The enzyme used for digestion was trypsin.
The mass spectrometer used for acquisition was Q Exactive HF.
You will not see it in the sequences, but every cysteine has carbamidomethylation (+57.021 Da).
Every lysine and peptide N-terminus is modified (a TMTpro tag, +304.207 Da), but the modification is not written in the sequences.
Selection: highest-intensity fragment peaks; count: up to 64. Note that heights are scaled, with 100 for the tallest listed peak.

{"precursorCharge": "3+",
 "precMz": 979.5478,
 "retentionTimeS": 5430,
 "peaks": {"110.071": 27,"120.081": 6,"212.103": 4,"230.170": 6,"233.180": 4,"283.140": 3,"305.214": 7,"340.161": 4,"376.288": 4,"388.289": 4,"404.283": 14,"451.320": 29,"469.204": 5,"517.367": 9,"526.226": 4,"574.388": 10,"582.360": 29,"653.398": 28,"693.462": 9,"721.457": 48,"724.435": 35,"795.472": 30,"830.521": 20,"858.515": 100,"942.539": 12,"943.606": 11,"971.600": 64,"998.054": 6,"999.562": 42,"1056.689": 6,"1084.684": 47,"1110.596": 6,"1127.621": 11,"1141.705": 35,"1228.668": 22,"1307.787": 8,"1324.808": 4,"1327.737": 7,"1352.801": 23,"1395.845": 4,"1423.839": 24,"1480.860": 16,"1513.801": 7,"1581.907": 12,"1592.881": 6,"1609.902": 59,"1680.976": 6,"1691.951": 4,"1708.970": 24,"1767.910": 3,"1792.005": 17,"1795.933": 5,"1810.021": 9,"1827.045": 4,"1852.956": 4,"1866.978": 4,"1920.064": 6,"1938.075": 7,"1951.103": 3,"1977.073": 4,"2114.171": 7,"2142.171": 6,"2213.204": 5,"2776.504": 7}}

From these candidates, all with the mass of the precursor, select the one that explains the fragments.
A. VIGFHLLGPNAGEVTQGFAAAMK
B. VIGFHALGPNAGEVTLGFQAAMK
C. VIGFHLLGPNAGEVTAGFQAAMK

Option A: VIGFHLLGPNAGEVTQGFAAAMK. b and y ions matched: 31 for A, 12 for B and 27 for C.

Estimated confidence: confident
Peak identities:
H immonium 110.071
F immonium 120.081
int(PN) 212.103
int(PNA) 283.140
tag ion 305.214
int(GPNA) 340.161
a1 376.288
b1 404.283
y1 451.320
int(PNAGE) 469.204
b2 517.367
b3 574.388
y2 582.360
y3 653.398
a4 693.462
b4 721.457
y4 724.435
y5 795.472
a5 830.521
b5 858.515
y6 942.539
a6 943.606
b6 971.600
b17^2+ 998.054
y7 999.562
a7 1056.689
b7 1084.684
y8-NH3 1110.596
y8 1127.621
b8 1141.705
y9 1228.668
a10 1324.808
y10 1327.737
b10 1352.801
a11 1395.845
b11 1423.839
b12 1480.860
y12 1513.801
a13 1581.907
b13-NH3 1592.881
b13 1609.902
a14 1680.976
b14-NH3 1691.951
b14 1708.970
b15-H2O 1792.005
y15 1795.933
b15 1810.021
y16 1852.956
b16-H2O 1920.064
b16 1938.075
b17-H2O 1977.073
a18 2114.171
b18 2142.171
b19 2213.204